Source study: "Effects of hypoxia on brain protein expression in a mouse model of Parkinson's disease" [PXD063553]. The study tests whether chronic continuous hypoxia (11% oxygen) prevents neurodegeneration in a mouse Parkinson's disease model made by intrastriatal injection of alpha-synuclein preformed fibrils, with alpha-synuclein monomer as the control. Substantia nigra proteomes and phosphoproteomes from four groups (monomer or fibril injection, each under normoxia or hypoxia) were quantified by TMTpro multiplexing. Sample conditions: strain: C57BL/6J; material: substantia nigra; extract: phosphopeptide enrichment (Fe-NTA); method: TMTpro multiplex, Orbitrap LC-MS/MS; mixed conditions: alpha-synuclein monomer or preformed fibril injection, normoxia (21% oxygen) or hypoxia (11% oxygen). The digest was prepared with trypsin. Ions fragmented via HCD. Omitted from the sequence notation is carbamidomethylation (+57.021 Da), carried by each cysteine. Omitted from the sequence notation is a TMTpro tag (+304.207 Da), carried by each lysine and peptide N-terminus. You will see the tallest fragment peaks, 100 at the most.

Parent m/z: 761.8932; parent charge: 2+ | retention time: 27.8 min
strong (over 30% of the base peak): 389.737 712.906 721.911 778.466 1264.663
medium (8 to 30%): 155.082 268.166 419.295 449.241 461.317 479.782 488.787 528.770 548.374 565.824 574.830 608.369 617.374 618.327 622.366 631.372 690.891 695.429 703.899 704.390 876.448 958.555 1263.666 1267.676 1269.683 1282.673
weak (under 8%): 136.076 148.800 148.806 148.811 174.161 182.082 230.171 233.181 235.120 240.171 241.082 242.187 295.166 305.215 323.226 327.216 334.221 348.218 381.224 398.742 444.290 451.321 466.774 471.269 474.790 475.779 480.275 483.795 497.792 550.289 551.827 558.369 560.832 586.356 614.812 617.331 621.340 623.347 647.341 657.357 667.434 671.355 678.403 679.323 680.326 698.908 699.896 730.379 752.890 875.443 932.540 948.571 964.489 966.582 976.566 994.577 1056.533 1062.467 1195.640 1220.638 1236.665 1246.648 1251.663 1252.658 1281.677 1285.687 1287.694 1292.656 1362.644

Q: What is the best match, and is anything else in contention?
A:
1. RPHT[Phospho]PTPGIY - high

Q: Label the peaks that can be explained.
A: 136.08 imm(Y), 182.08 y1, 268.17 internal-PGI, 295.17 y2, 305.22 intact tag, 449.24 y4, 461.32 b1, 488.79 b6-H3PO4++, 528.77 b6-H2O++, 550.29 y5, 558.37 b2, 565.82 b8-H3PO4++, 614.81 b8++, 622.37 b9-H3PO4++, 647.34 y6, 667.43 a3, 671.36 b9++, 678.40 b3-NH3, 695.43 b3, 712.91 precursor-H3PO4++, 730.38 y7-H3PO4, 752.89 precursor-H2O++, 778.47 b4-H3PO4, 876.45 b4, 964.49 y9-H3PO4, 976.57 b6-H3PO4, 1056.53 b6-H2O, 1062.47 y9

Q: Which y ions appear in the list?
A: y1, y2, y4, y5, y6 and y9.

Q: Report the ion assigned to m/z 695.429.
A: That peak, m/z 695.429, is b3: the first 3 residues (RPH), charge 1+.